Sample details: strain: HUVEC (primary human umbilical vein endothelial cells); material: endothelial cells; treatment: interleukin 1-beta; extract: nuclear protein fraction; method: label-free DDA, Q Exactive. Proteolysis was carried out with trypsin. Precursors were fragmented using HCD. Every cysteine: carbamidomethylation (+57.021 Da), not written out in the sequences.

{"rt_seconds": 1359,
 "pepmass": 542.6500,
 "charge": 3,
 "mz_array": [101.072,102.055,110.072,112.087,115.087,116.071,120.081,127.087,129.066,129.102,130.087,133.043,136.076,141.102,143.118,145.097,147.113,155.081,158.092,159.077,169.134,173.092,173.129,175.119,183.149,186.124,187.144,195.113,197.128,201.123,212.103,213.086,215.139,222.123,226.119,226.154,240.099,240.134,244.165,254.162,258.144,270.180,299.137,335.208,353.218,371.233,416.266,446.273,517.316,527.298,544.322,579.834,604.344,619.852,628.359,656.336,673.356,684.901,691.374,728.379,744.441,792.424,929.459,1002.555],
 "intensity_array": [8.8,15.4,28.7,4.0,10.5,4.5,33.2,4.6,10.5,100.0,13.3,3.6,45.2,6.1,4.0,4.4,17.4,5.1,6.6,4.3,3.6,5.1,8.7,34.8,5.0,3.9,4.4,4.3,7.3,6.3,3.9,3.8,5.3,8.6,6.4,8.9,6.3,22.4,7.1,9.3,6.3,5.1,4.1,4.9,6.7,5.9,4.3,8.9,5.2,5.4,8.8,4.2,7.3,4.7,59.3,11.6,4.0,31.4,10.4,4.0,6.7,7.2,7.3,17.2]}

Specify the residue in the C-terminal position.
That is arginine (R).

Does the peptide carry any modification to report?
Modifications to report: none.

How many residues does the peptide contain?
A total of 15 residues.

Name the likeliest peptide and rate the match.
#1 EKLPRPLTSSASAIR (prob. 0.99)

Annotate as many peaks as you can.
m/z 102.055: a_1
m/z 112.087: imm R-17
m/z 158.092: y_1-17
m/z 175.119: y_1
m/z 240.134: b_2-18
m/z 258.144: b_2
m/z 353.218: b_3-18
m/z 371.233: b_3
m/z 446.273: y_4
m/z 517.316: y_5
m/z 579.834: y_11^2
m/z 604.344: y_6
m/z 619.852: y_12-17^2
m/z 628.359: y_12^2
m/z 673.356: y_7-18
m/z 684.901: y_13^2
m/z 691.374: y_7
m/z 792.424: y_8
m/z 1002.555: y_10